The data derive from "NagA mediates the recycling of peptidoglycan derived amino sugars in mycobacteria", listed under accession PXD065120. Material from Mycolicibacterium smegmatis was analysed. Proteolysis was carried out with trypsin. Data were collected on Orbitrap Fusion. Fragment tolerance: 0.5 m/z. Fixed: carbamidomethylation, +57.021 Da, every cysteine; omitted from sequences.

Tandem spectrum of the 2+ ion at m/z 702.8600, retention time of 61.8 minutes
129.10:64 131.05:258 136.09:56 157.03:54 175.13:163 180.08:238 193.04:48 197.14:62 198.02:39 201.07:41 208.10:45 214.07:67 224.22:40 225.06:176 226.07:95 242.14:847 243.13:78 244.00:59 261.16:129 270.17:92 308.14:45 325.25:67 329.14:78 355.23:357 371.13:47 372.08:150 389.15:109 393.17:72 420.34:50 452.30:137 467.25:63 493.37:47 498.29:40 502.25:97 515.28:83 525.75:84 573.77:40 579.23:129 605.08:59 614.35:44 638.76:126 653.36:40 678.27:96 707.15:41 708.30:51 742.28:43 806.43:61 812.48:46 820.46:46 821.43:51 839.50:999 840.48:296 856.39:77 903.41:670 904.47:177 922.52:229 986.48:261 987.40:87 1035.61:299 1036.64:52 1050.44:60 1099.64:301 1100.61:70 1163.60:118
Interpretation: IQIM(ox)PQVWAM(ox)R (confidence 0.99)
Chemical formula: C62H101N17O16S2
Error: +0.1 ppm
Explained intensity: 39%
Cleavages seen: 8 of 10
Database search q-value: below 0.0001
Species: Mycolicibacterium smegmatis
Measured neutral mass: 1403.705 Da
Residues whose order the peaks leave open: I1-Q2, A9-M10
Assignments: 157.03: y1-H2O+; 175.13: y1+; 214.07: a2+; 224.22: b2-H2O+; 225.06: b2-NH3+; 242.14: b2+; 355.23: b3+; 393.17: y3+; 452.30: y7++; 502.25: b4+; 525.75: y8++; 579.23: y4+; 678.27: y5+; 806.43: y6+; 903.41: y7+; 904.47: y7+ 13C; 1050.44: y8+; 1163.60: y9+